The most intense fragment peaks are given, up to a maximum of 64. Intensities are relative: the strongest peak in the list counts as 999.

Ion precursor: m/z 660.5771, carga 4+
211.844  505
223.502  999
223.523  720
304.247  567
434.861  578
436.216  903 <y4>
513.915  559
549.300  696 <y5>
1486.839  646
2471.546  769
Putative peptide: AGFAASPQDAMQALRDFAIELSSSR, probability 60%

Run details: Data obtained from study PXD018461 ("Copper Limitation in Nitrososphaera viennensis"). Sample: Nitrososphaera viennensis EN76. Conditions of this sample: strain: EN76; material: cells; treatment: copper limitation (TETA chelator); time: 13 days; extract: TRIzol protein extract. The peptides result from digestion with trypsin. Instrument for these spectra: Q Exactive Plus. Multiply charged fragments may be listed at their singly charged m/z, since the data were charge-deconvoluted.